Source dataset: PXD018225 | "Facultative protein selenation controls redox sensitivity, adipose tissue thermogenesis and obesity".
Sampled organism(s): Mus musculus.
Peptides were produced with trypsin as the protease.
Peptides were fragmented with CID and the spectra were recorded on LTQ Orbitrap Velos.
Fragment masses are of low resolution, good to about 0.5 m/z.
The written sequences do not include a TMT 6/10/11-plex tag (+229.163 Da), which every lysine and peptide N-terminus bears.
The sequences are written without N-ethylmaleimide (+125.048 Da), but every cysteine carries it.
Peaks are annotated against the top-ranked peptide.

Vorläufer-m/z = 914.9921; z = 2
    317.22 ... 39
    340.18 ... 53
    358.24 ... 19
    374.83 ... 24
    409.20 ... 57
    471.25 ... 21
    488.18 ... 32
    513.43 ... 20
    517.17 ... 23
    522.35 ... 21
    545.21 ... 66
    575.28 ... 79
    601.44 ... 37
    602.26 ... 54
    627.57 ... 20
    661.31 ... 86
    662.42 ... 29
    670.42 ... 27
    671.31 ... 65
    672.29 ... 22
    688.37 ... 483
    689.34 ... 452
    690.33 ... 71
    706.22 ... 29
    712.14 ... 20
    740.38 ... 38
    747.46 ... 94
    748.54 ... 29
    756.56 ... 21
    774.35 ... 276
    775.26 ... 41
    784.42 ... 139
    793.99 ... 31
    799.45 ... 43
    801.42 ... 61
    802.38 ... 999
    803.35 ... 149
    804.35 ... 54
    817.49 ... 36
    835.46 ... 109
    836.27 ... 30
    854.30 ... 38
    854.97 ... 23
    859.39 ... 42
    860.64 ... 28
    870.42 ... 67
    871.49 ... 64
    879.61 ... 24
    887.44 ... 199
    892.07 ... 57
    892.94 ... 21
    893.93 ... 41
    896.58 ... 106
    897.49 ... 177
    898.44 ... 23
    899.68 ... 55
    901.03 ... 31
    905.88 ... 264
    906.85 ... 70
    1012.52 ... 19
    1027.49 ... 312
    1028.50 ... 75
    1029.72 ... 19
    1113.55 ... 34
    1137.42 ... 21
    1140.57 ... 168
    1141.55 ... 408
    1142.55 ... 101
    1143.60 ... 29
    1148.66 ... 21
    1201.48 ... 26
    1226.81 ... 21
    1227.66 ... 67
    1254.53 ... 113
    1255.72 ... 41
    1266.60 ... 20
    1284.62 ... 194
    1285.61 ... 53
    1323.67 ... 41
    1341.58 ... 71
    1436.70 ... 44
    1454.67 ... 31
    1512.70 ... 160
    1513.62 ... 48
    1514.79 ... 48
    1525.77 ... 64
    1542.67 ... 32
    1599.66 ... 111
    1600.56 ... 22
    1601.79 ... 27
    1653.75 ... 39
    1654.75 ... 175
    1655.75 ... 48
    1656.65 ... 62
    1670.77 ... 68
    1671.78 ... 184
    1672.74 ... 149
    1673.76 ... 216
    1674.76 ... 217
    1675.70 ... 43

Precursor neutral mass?
1827.970 Da, obtained as 2 × (m/z − 1.00728).

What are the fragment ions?
  488.18 y4
  575.28 y5 +S
  688.37 y6 +L
  817.49 y7 +E
  409.20 y7++
  1027.49 y9 +LP
  1140.57 y10 +L
  1227.66 y11 +S
  1284.62 y12 +G
  1512.70 y13 +C
  317.22 b1 +S
  545.21 b2 +C
  602.26 b3 +G
  802.38 b5 +SL
  1012.52 b7 +LP
  1141.55 b8 +E
  1254.53 b9 +L
  1341.58 b10 +S
  1454.67 b11 +L
  1525.77 b12 +A
  1654.75 b13 +E
  471.25 y4-NH3
  799.45 y7-H2O
  1266.60 y12-H2O
  784.42 b5-H2O
  1323.67 b10-H2O
  1436.70 b11-H2O
  517.17 a2
  661.31 a4
  774.35 a5
  887.44 a6
  1113.55 a8
  897.49 b6-H2O or y8-NH3
  905.88 precursor-H2O++
  803.35 b5 isotope
  1028.50 y9 isotope
  1142.55 b8 isotope
  1255.72 b9 isotope
  1285.61 y12 isotope
  1513.62 y13 isotope
  1655.75 b13 isotope

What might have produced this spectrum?
1. SCGSLLPELSLAER - 99%

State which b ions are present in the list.
b1, b2, b3, b5, b7, b8, b9, b10, b11, b12 and b13.

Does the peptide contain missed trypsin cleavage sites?
No, none.

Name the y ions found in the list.
y4, y5, y6, y7, y9, y10, y11, y12 and y13.